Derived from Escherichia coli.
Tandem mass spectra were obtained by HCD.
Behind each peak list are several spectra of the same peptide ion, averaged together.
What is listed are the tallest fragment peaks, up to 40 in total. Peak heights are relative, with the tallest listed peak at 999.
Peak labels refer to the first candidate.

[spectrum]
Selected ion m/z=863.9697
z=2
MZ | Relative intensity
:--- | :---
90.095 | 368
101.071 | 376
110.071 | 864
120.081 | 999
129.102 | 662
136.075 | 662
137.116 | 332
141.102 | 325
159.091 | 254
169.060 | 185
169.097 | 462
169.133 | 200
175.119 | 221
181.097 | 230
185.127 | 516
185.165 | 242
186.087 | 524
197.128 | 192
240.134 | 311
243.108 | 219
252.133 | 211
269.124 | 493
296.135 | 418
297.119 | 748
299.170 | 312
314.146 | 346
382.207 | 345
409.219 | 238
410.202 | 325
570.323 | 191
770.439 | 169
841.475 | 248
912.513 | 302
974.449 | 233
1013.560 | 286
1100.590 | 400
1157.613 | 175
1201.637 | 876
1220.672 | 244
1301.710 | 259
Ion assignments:
ion	m/z
y1	185.127
y2	299.170
y5	570.323
y7	770.439
y8	841.475
y9	912.513
y10	1013.560
y11	1100.590
y12	1201.637
b2	186.087
b3	243.108
b4	314.146
b13	1157.613
b2-NH3	169.060
b4-H2O	296.135
b4-NH3	297.119
b5-H2O	409.219
b5-NH3	410.202
a1	101.071
Match: QGGALVTSTAATVTGINR(+10) (confidence 99%)
Molecular formula: C65[13C]6H125N19[15N]4O26 | Bonds covered: 12 of 17 | Protein: Antigen 43 (flu, P39180) | Taxon: Escherichia coli | Stretches of unproven order: Q1-G2, L5-V6, T12-V13, T14-I16